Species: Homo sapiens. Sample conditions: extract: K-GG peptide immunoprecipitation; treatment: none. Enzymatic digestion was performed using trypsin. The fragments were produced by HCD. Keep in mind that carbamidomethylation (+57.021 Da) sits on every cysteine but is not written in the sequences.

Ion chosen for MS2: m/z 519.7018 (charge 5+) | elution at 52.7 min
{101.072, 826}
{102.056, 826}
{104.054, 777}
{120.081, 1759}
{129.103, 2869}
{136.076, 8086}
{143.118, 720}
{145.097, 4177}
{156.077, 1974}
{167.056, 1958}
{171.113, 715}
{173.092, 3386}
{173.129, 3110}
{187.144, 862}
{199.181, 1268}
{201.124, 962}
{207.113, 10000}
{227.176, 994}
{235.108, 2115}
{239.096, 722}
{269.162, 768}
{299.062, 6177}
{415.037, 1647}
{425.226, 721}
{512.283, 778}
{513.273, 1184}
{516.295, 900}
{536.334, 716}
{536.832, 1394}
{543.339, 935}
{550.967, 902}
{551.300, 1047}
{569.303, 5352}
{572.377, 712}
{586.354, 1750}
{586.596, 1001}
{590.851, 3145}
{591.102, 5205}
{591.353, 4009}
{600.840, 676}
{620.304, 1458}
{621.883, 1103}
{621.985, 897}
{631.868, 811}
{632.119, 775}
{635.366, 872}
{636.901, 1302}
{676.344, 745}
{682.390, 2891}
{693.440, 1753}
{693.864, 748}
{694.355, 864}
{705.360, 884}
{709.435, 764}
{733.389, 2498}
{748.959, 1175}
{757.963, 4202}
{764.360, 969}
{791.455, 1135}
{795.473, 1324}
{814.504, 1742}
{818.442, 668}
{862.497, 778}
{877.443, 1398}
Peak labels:
immonium Q	101.072
immonium E	102.056
immonium F	120.081
y1-H2O	129.103
immonium Y	136.076
a2	207.113
b2	235.108
precursor-NH3 5+	516.295
y13 3+	543.339
y9 2+	572.377
y10 2+	636.901
y11 2+	693.440
y17 3+	709.435
y12-H2O 2+	748.959
y12 2+	757.963
y13 2+	814.504
Leading candidate: AYSFKEQIIELELKEEIKKKK
How sure: 0.90
Alternatives: none in contention
Mods: none | Theoretical neutral mass: 2593.4731 Da | Precursor error: -0.2 ppm | Share of listed intensity explained: 34% | From protein: Stalled ribosome sensor GCN1 (GCN1, Q92616) | Position in protein: 798-818 | Precursor neutral mass: 2593.473 Da | Order taken from the database: A1-Y2, S3-F4, K5-I8, L13-K21